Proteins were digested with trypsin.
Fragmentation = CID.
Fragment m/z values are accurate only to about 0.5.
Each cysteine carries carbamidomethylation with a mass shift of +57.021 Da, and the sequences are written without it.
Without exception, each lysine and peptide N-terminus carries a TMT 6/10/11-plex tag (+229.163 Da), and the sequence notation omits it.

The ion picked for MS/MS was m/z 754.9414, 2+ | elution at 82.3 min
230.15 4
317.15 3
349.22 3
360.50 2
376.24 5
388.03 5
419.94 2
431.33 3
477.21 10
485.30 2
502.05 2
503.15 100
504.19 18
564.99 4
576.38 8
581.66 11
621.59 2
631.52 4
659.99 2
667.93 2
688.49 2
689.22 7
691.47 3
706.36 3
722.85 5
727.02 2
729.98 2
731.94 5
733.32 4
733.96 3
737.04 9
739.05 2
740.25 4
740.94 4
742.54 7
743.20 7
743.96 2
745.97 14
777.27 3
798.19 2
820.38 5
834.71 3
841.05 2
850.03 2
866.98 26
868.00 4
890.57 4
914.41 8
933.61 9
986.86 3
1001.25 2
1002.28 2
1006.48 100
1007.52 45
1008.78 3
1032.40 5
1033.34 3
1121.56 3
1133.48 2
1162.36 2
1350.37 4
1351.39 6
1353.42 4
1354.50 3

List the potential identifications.
SADPGYLVTK, 99%

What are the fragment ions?
ion	m/z
b_1+	317.15
y_1+	376.24
b_2+	388.03
y_2+	477.21
b_3+	503.15
b_3+ isotope	504.19
y_3+	576.38
y_4+	689.22
parent-H2O++	745.97
b_6+	820.38
b_7+	933.61
y_7+	1006.48
y_7+ isotope	1007.52
b_8+	1032.40
b_8+ isotope	1033.34
y_8+	1121.56
b_9+	1133.48

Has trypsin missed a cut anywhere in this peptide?
Zero missed sites.

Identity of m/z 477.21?
m/z 477.21 is due to y_2+, that is, the last 2 residues (TK), charge 1+.

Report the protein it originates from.
Protocadherin gamma-A4 (Pcdhga4, Q91XY4, Mus musculus), residues 580 to 589; the same sequence is also encoded elsewhere (other genes: 2).